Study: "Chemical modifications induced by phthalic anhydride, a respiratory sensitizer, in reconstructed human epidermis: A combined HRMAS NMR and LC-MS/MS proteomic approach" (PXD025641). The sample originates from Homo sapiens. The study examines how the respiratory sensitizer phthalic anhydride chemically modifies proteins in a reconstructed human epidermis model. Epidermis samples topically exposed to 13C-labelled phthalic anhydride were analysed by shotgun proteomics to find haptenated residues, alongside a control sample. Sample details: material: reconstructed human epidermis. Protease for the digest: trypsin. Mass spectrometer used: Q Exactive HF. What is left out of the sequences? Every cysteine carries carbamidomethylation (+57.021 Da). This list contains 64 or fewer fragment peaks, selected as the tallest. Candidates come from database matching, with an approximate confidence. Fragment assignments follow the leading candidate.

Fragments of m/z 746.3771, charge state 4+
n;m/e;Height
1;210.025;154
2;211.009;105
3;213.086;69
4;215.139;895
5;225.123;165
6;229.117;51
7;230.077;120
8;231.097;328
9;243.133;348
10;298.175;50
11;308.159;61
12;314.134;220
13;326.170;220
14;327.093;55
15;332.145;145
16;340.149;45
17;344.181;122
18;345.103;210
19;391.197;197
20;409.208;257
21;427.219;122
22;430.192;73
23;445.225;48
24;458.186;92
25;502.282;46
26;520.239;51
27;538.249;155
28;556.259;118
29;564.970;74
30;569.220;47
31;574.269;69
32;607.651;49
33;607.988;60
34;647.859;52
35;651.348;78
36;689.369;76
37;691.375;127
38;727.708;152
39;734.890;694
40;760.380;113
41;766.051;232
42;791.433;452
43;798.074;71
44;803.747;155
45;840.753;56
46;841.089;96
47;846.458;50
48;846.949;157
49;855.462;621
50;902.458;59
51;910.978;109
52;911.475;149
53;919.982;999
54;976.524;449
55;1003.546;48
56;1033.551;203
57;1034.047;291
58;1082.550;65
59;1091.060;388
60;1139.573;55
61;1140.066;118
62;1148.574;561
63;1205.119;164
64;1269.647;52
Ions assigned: internal TE-H2O (213.086) | a2 (215.139) | b2-H2O (225.123) | internal ID (229.117) | internal N(+0.98)N (230.077) | internal TE (231.097) | b2 (243.133) | internal TTE-H2O (314.134) | b3-H2O (326.170) | internal TTE (332.145) | b3 (344.181) | internal DN(+0.98)N (345.103) | b4-H2O (427.219) | b4 (445.225) | internal IDN(+0.98)N (458.186) | y8²⁺ (502.282) | b5-H2O (556.259) | b5 (574.269) | y10²⁺ (647.859) | y16³⁺ (651.348) | y17³⁺ (689.369) | y11²⁺ (691.375) | y18³⁺ (727.708) | y12²⁺ (734.890) | y19³⁺ (766.051) | y13²⁺ (791.433) | y20³⁺ (803.747) | y14-H2O²⁺ (846.458) | y14-NH3²⁺ (846.949) | y14²⁺ (855.462) | y15-H2O²⁺ (910.978) | y15-NH3²⁺ (911.475) | y15²⁺ (919.982) | y16²⁺ (976.524) | y8 (1003.546) | y17²⁺ (1033.551) | y17²⁺ 13C (1034.047) | y18-NH3²⁺ (1082.550) | y18²⁺ (1091.060) | y19-H2O²⁺ (1139.573) | y19-NH3²⁺ (1140.066) | y19²⁺ (1148.574) | y20²⁺ (1205.119) | y21²⁺ (1269.647)
Possible identities: {"ELTTEIDN(+0.98)NIEQISSYKSEITELRR": 0.60, "ELTTEIDNN(+0.98)IEQISSYKSEITELRR": 0.40}
The doubt is over which residue is modified.
From protein: Keratin, type I cytoskeletal 10 (KRT10, P13645); Position in protein: 346-370; Neutral mass: 2981.479 Da